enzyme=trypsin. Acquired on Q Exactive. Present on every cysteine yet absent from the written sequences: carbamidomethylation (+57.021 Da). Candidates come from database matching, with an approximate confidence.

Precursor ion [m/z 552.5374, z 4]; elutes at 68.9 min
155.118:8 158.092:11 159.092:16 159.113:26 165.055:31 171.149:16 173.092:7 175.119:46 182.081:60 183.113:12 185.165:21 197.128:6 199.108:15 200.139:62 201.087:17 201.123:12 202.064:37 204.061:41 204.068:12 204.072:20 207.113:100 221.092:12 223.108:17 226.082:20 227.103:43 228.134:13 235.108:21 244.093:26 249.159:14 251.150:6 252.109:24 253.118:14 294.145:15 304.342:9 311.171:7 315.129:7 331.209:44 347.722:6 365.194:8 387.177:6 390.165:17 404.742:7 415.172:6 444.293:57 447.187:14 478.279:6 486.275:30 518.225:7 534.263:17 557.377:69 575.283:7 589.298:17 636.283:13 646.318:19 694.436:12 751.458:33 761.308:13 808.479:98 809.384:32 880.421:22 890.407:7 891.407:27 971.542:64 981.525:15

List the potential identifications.
SFKPEYGAENIYGGHLLGVR
Match probability: 99%

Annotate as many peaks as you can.
  207.113 a2
  808.479 y8
  557.377 y5
  971.542 y9
  200.139 internal-NI-CO
  444.293 y4
  175.119 y1
  331.209 y3
  227.103 internal-PE
  751.458 y7
  809.384 b7
  486.275 y9++
  244.093 internal-EN
  252.109 internal-GGH
  880.421 b8
  235.108 b2
  226.082 internal-EN-H2O
  589.298 b5
  201.087 internal-AE
  390.165 internal-PEY
  199.108 internal-PE-CO
  447.187 internal-PEYG
  228.134 internal-NI
  694.436 y6
  221.092 internal-YG
  158.092 y1-NH3
  365.194 internal-GGHL
  518.225 internal-PEYGA
  173.092 internal-AE-CO
  315.129 internal-AEN
  404.742 y8++
  251.150 internal-HL
  415.172 internal-YGGH
  347.722 y6++